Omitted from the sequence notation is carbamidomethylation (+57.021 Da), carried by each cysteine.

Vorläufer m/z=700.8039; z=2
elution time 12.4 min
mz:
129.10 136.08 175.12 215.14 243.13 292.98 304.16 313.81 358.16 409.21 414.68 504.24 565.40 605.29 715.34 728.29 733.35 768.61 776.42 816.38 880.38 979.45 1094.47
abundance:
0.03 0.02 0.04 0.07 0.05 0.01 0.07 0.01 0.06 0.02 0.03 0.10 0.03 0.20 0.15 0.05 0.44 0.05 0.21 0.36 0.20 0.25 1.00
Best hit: LEDYM[Oxidation]QTAEER (secure, 99%)
Molecular formula: C57H89N15O24S; Precursor mass error: +0.5 ppm; Protein: Putative transmembrane protein (BN1205_016920, B9Q5Q9); Protein positions: 401-411; Order not shown by the fragments: L1-E2, A8-E9
What each peak is: 175.12 = y1 | 304.16 = y2 | 504.24 = y4 | 605.29 = y5 | 733.35 = y6 | 880.38 = y7 | 243.13 = b2 | 358.16 = b3 | 715.34 = y6-H2O | 816.38 = y7-CH4SO | 979.45 = y8-CH4SO | 215.14 = a2 | 136.08 = immonium Y

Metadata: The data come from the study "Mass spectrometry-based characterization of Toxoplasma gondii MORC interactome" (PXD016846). Species in the dataset: Toxoplasma gondii RH and Toxoplasma gondii PRU. Experimental condition: genotype: HA-Flag-tagged MORC, ku80 knockout; material: parasite cell extract, affinity purified eluate gel band; treatment: anti-FLAG pull-down of MORC. The peptides come from proteins digested with trypsin.